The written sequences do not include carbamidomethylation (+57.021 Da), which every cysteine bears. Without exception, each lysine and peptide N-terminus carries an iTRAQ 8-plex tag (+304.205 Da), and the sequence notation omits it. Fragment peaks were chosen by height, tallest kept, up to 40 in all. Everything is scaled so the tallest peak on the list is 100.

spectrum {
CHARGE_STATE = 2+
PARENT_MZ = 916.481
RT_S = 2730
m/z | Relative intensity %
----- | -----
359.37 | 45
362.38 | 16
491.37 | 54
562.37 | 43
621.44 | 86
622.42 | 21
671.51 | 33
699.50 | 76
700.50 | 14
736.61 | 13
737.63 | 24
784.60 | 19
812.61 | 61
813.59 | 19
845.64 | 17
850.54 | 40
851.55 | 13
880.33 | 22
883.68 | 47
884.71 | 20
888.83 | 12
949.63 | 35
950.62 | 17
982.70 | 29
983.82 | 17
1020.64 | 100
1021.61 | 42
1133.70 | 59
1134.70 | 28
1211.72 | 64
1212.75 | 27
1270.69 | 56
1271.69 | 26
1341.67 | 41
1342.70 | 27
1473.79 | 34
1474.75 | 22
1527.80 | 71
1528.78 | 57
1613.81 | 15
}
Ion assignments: 359.37 is y3, 362.38 is b1, 491.37 is b2, 562.37 is b3, 621.44 is y5, 622.42 is y5 13C, 671.51 is y12++ or a4, 699.50 is b4, 700.50 is b4 13C, 736.61 is y6, 737.63 is b11++, 784.60 is a5, 812.61 is b5, 813.59 is b5 13C, 850.54 is y7, 851.55 is y7 13C, 883.68 is b6, 884.71 is b6 13C, 949.63 is y8, 950.62 is y8 13C, 982.70 is b7, 983.82 is b7 13C, 1020.64 is y9, 1021.61 is y9 13C, 1133.70 is y10, 1134.70 is y10 13C, 1211.72 is b9, 1212.75 is b9 13C, 1270.69 is y11, 1271.69 is y11 13C, 1341.67 is y12, 1342.70 is y12 13C, 1473.79 is b11, 1474.75 is b11 13C
Peptide call: GEAHLAVNDFDLAR
P(correct): 99%
Modified residues: only the fixed ones; Chemical formula: C73[13C]7H126N23[15N]O25; Theoretical neutral mass: 1830.9531 Da; Share of listed intensity explained: 87%; Bonds covered: 10 of 13; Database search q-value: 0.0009; Precursor neutral mass: 1830.947 Da; Order taken from the database: F10-D11, L12-R14

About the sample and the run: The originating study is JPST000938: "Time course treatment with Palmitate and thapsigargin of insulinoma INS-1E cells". The specimen is from Rattus rattus. Conditions of this sample: material: INS-1E insulinoma cells; strain: INS-1E. Cleavage enzyme: trypsin. The mass spectrometer used was LTQ Orbitrap Velos, with CID as the fragmentation method. Fragment tolerance: 0.5 m/z.